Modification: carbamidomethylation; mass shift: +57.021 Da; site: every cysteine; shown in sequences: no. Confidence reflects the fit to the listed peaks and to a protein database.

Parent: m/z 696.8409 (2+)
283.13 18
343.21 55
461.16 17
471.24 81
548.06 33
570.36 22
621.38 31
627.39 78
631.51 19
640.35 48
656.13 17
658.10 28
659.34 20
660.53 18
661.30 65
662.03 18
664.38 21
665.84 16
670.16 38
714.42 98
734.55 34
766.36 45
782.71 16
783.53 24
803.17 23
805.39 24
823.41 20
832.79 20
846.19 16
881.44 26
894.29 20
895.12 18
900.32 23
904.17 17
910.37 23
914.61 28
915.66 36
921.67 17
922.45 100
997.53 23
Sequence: (+27.99)-SESFSISGVQPAR (prob. 85%) or none of these (prob. 15%)
Elemental formula: C59H93N17O22 | Calculated mass: 1391.6681 Da | Observed mass: 1391.667 Da
Peaks accounted for:
| m/z | ion |
|---|---|
| 922.45 | b9 |
| 714.42 | y7 |
| 471.24 | y4 |
| 627.39 | y6 |
| 661.30 | b6-H2O |
| 343.21 | y3 |
| 766.36 | b7 |
| 914.61 | y9 |
| 805.39 | b8-H2O |
| 570.36 | y5 |
| 823.41 | b8 |
| 461.16 | b4-H2O |

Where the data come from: Organisms in this study: Mus musculus and Rattus norvegicus. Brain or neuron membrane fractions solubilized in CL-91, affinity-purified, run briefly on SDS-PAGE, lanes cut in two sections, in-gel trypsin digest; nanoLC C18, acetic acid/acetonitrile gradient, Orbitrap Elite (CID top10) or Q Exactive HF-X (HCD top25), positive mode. Conditions of this sample: material: brain membrane fraction; treatment: affinity purification with anti-RTN4R; method: Orbitrap Elite, CID top10. Peptides were produced with trypsin as the protease. Fragment masses are of low resolution, good to about 0.5 m/z.